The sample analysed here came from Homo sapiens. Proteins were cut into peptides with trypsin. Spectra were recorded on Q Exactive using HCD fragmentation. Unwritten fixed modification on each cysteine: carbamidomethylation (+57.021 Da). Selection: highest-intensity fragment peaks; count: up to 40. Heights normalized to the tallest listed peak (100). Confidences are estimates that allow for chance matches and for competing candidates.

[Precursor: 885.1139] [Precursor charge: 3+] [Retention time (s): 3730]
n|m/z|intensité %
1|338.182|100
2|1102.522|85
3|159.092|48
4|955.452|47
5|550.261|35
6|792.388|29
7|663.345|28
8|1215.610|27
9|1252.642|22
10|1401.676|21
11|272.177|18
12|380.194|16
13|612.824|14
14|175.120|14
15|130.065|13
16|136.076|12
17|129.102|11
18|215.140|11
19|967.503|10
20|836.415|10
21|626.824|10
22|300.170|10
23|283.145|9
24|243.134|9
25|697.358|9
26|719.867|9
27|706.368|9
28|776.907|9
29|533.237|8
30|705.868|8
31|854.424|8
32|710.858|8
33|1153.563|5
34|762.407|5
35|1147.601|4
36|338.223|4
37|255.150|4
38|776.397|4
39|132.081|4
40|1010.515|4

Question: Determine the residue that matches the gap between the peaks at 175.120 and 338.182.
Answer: The two peaks differ by 163.062; this matches tyrosine (Y), residue mass 163.063.

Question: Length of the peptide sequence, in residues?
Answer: 21 residues long.

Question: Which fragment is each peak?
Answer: 175.120 [y1 +R]; 338.182 [y2 +Y]; 550.261 [y4 +PN(+0.98)]; 663.345 [y5 +L]; 792.388 [y6 +E]; 955.452 [y7 +Y]; 1102.522 [y8 +F]; 1215.610 [y9 +I]; 1401.676 [y10 +W]; 243.134 [b2 +EI]; 380.194 [b3 +H]; 854.424 [b7]; 967.503 [b8 +L]; 1153.563 [b10 +EG]; 1252.642 [b11 +V]; 626.824 [b11^2]; 719.867 [b12^2 +W]; 776.397 [b13^2 +I]; 533.237 [y4-NH3]; 836.415 [b7-H2O]; 710.858 [b12-H2O^2]; 215.140 [a2]; 272.177 [int. WI-CO]; 300.170 [int. WI]; 136.076 [imm. Y]; 159.092 [imm. W]

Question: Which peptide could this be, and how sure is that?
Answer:
1. EIHSCKVLEGVWIFYELPN(+0.98)YR - 99%

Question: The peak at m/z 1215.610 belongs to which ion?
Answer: The peak at m/z 1215.610 is assigned to y9, which represents the last 9 residues (IFYELPNYR), charge 1+.

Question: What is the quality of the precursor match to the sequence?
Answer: The theoretical value, m/z 885.1088, yields a relative error of +5.7 ppm.